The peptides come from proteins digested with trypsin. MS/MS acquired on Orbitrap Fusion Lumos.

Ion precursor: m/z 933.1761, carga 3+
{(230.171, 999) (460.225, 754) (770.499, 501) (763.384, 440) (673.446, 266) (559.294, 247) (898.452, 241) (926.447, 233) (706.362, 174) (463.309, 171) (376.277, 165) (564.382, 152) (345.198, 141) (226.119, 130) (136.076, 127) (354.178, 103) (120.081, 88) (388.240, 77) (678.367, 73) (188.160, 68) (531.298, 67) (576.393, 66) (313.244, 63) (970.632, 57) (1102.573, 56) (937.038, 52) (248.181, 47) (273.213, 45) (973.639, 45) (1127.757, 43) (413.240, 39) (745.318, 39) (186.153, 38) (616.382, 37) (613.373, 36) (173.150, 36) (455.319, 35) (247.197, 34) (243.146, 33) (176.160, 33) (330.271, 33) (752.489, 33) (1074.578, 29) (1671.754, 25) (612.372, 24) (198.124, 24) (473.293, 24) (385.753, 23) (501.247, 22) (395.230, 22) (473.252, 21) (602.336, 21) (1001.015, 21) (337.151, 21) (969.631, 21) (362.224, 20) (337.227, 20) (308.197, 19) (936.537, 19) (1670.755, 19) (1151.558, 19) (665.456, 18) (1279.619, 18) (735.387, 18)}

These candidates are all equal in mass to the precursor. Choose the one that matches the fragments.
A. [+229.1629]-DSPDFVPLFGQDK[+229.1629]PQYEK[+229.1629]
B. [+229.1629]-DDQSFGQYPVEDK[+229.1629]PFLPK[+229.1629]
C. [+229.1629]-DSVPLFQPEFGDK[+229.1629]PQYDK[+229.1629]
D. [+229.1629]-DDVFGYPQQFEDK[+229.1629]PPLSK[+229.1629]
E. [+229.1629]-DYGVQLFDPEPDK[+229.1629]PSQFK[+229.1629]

Best fit: D
Ion matches (b and y): 2 for A, 3 for B, 3 for C, 19 for D and 2 for E.

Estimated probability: 99%
Fragment annotation: 120.081: immonium F, 136.076: immonium Y, 198.124: internal PQ-CO, 226.119: internal PQ, 230.171: intact tag, 308.197: internal PPL, 337.227: y4^2, 345.198: b1, 354.178: internal PQQ, 376.277: y1, 385.753: y5^2, 395.230: internal PPLS, 455.319: internal K[+229.1629]P, 460.225: b2, 463.309: y2, 473.293: internal DK[+229.1629], 501.247: internal PQQF, 531.298: a3, 559.294: b3, 564.382: y6^2, 576.393: y3, 602.336: internal EDK[+229.1629], 665.456: internal K[+229.1629]PPL, 673.446: y4, 678.367: a4, 706.362: b4, 735.387: a5, 745.318: internal PQQFED, 752.489: y5-H2O, 763.384: b5, 770.499: y5, 898.452: a6, 926.447: b6, 936.537: y12^2, 1127.757: y6, 1151.558: b8, 1279.619: b9, 1670.755: b12, 1671.754: b12 iso1